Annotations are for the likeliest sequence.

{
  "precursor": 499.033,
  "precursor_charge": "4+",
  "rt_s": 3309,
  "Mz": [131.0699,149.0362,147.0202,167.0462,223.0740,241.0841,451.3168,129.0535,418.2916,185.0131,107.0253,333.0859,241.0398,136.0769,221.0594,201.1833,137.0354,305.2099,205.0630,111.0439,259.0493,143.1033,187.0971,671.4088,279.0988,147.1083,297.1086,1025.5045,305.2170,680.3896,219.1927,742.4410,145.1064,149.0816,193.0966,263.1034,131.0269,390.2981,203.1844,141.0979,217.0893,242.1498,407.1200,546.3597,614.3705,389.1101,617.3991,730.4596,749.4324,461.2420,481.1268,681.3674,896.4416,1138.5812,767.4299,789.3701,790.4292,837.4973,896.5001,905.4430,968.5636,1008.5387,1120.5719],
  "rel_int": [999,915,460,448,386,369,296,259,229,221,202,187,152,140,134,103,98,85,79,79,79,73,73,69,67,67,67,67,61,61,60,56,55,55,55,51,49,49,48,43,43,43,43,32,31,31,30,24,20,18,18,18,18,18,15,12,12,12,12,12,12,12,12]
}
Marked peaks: y_1 (451.3168) | y_2 (614.3705) | y_3 (671.4088) | y_4 (742.4410) | b_1 (418.2916) | b_3 (680.3896) | b_4 (767.4299) | b_6 (1025.5045) | b_7 (1138.5812) | b_7-H2O (1120.5719) | a_1 (390.2981) | immonium Y (136.0769) | cleaved tag (305.2099)
Leading candidate: [+304.2054]-IFDSEEILAGYK[+304.2054] (90%)
Modifications: an iTRAQ 8-plex tag on the N-terminus and an iTRAQ 8-plex tag on K12
Chemical formula: C78[13C]14H145N19[15N]2O27
Calculated monoisotopic mass: 1992.1029 Da
Explained intensity: 15%
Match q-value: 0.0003
Protein: Asparagine--tRNA ligase, cytoplasmic (NARS1, O43776)
Residues: 479-490
Organism: Homo sapiens

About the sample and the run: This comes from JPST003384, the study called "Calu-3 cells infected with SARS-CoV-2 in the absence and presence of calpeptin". Species sampled: Homo sapiens. Conditions of this sample: strain: Calu-3; material: cells. The digesting enzyme was trypsin. Note that the instrument was TripleTOF 5600.